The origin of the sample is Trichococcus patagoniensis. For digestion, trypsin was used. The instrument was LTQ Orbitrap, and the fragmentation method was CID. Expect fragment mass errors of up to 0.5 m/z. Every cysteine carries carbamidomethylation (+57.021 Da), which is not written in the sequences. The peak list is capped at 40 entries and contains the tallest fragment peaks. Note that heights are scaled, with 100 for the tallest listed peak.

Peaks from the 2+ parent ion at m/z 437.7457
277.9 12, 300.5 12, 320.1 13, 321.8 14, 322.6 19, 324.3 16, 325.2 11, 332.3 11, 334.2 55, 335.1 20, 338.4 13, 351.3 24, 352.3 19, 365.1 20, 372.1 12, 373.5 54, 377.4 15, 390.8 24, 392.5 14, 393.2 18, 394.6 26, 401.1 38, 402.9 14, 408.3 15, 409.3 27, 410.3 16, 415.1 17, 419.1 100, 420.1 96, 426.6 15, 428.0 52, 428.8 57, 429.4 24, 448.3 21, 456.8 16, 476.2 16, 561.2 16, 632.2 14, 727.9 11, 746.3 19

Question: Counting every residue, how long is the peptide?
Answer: The peptide is 9 residues long.

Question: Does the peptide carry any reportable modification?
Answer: No, there is none to report.

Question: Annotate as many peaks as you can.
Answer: 277.9 is y2, 373.5 is y7++, 409.3 is y8++ or b5-H2O, 428.8 is parent-H2O++, 448.3 is y4, 561.2 is y5, 632.2 is y6, 746.3 is y7

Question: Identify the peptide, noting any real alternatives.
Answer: GANAIIGMK 99%

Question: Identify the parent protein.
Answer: UPF0145 protein C8U37_1214 (C8U37_1214, A0A2T5ICS8), residues 73 to 81.

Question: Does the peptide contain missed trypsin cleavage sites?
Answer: No missed sites.